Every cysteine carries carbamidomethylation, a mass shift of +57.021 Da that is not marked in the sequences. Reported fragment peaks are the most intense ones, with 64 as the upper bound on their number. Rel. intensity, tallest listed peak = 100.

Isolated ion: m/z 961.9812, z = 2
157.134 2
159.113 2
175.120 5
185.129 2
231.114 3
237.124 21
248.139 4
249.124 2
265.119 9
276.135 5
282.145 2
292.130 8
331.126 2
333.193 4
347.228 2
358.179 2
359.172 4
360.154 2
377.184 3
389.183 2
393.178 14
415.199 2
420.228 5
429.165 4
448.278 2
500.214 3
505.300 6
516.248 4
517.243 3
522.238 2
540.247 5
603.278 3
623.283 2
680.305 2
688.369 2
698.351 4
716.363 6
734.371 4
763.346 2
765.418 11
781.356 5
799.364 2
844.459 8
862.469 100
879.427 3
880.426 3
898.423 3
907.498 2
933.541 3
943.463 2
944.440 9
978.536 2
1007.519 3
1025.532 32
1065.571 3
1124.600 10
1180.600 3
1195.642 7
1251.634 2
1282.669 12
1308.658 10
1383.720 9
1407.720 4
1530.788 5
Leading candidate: TYQFTSAVYPPYGTSIK (99%)
Mods: none
Theoretical neutral mass: 1921.9462 Da
Share of listed intensity explained: 75%
Bonds covered: 12 of 16
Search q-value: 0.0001
Fragment assignments: 347.228 (y3); 448.278 (y4); 505.300 (y5); 765.418 (y7); 862.469 (y8); 1025.532 (y9); 1124.600 (y10); 1195.642 (y11); 1282.669 (y12); 1383.720 (y13); 1530.788 (y14); 265.119 (b2); 393.178 (b3); 540.247 (b4); 799.364 (b7); 844.459 (y8-H2O); 1007.519 (y9-H2O); 522.238 (b4-H2O); 623.283 (b5-H2O); 781.356 (b7-H2O); 880.426 (b8-H2O); 237.124 (a2); 231.114 (FT-H2O internal); 248.139 (QF-CO internal); 249.124 (FT internal); 276.135 (QF internal); 292.130 (YQ internal); 358.179 (YPP internal); 359.172 (QFT-H2O internal); 377.184 (QFT internal); 415.199 (PPYG internal); 516.248 (PPYGT internal); 603.278 (PPYGTS internal)

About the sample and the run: The sample analysed here came from Bombyx mori. Conditions of this sample: material: whole animal; time: egg, freshly laid (white); stage: egg. Protease: trypsin. MS instrument: Orbitrap Exploris 480 | fragmentation: HCD.